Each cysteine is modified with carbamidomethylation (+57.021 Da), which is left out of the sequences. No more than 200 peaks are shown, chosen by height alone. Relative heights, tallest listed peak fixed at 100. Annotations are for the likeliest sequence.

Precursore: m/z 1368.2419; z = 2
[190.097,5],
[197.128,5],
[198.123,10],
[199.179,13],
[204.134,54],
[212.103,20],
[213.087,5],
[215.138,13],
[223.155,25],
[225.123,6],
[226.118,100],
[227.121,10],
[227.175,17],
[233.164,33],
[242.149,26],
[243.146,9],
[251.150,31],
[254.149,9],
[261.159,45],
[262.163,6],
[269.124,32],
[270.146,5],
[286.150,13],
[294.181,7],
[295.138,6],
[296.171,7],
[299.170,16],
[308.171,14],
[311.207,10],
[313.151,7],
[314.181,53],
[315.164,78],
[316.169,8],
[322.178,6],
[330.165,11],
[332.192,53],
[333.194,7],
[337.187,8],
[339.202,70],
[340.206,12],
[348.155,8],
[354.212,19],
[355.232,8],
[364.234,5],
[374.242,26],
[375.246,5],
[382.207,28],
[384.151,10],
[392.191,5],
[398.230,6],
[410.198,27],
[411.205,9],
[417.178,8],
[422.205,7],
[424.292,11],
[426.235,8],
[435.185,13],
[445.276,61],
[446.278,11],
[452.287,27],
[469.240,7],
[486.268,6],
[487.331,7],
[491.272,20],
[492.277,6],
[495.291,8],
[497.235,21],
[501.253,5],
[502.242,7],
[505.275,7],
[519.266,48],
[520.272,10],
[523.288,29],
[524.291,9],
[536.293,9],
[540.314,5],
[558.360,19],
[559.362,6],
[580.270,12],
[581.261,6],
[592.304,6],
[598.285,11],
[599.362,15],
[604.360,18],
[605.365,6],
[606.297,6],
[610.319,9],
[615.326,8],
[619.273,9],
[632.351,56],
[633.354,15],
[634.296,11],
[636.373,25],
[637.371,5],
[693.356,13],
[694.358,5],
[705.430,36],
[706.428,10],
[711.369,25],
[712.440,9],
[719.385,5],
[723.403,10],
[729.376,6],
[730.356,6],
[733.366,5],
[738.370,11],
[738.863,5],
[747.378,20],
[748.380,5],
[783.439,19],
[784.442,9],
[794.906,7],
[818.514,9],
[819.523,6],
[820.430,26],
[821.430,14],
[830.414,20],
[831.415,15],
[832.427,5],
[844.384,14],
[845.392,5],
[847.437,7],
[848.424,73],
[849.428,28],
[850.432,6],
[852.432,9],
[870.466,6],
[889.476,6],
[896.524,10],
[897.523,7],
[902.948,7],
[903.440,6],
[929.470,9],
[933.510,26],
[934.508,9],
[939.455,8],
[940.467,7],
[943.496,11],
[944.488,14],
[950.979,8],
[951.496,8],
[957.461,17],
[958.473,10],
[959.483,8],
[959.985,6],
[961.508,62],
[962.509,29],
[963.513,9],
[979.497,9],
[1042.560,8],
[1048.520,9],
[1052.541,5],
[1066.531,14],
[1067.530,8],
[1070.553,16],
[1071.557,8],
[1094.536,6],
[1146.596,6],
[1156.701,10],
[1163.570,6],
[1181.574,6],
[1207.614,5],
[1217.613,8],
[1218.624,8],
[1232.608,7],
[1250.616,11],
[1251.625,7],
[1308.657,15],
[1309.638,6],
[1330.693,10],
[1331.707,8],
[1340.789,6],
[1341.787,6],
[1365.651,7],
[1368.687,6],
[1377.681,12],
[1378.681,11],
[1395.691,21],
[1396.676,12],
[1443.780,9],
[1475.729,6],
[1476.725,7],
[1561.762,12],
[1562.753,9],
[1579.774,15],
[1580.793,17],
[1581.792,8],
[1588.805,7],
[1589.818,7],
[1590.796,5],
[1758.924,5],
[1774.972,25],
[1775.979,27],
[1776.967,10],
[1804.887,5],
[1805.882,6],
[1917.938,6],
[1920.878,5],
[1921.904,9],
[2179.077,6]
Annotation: 315.16 y3-17, 848.42 b8, 339.20 int. PQL, 961.51 b9, 445.28 y4, 632.35 int. PNGLHL, 204.13 y2, 314.18 y3-18, 332.19 y3, 519.27 int. PNGLH, 705.43 y6, 269.12 int. PNG, 962.51 b9 iso1, 523.29 int. PSPQL, 849.43 b8 iso1, 382.21 int. PNGL, 452.29 int. PQLI, 1775.98 y16 iso1, 374.24 int. LIF, 933.51 a9, 820.43 a8, 711.37 b7, 1774.97 y16, 636.37 int. PSPQLI, 1395.69 b13, 830.41 b8-18, 558.36 y5, 299.17 int. IQG, 633.35 int. PNGLHL iso1, 1579.77 b15, 831.42 b8-18 iso1, 1308.66 b12, 944.49 b9-17, 821.43 a8 iso1, 308.17 int. GLH, 693.36 b7-18, 435.19 int. PSYS, 215.14 b2, 340.21 int. PQL iso1, 580.27 b6-18, 1561.76 b15-18, 1377.68 b13-18, 1378.68 b13-18 iso1, 330.17 b3, 598.29 b6, 446.28 y4 iso1, 943.50 b9-18, 1156.70 y10, 520.27 int. PNGLH iso1, 384.15 int. DPNG, 706.43 y6 iso1, 818.51 y7, 524.29 int. PSPQL iso1, 1562.75 b15-18 iso1, 712.44 int. PQLIFI, 619.27 int. PSYSPS, 934.51 a9 iso1, 963.51 b9 iso2, 426.24 int. SPQL, 355.23 int. QLI, 348.16 int. PSY, 950.98 b18-17^2, 316.17 y3-17 iso1, 487.33 int. LIFI, 313.15 int. SPQ, 333.19 y3 iso1, 902.95 b17^2, 1341.79 y12 iso1, 819.52 y7 iso1, 850.43 b8 iso2, 295.14 int. SPQ-18, 1340.79 y12, 581.26 b6-17, 559.36 y5 iso1, 1805.88 b17 iso1, 694.36 b7-18 iso1, 375.25 int. LIF iso1, 1804.89 b17, 197.13 b2-18, 364.23 int. LHL, 637.37 int. PSPQLI iso1
Candidate: TIDPNGLHLPSYSPSPQLIFIIQGK, 0.99
Elemental formula: C127H199N31O36 | Calculated mass: 2734.4694 Da | Precursor error: -0.1 ppm | Intensity explained: 56% | Backbone bonds with an ion: 16 of 24 | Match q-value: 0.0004 | Precursor neutral mass: 2734.469 Da

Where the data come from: For digestion, trypsin was used. Fragmentation: HCD.